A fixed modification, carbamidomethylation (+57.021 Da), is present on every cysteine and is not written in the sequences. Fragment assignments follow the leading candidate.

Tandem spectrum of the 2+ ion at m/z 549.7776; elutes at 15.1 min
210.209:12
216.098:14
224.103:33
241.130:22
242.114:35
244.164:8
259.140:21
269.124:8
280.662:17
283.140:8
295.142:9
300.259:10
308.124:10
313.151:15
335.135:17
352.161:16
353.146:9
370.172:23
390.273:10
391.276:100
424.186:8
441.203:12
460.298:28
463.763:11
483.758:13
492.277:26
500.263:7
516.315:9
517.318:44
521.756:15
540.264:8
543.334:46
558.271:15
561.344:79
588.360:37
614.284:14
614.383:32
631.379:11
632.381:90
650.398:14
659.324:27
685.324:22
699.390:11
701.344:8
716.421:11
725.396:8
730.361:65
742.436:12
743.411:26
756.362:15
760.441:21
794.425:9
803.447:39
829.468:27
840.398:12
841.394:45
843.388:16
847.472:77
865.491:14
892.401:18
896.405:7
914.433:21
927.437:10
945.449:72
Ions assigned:
370.172	y7-NH3^2
516.315	y5-H3PO4
614.284	y5
685.324	y6
756.362	y7
843.388	y8
914.433	y9
Suggested sequence: ALASAAGQT(ph)PK(+4)
Assignment confidence: more likely than not, 65%
Alternative assignments: something unlisted (less likely, 35%)

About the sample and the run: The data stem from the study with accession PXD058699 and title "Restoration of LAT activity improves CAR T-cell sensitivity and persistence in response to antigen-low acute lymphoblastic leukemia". Source organism: Homo sapiens. Experimental condition: strain: Jurkat (CD22BBz CAR clone) co-incubated with NALM6; material: cells; time: 15 min co-incubation; extract: phosphopeptides (TiO2 and Fe-NTA enrichment); fraction: high pH fraction 5. Proteolysis was carried out with trypsin. Fragmentation: HCD; instrument: Q Exactive HF-X.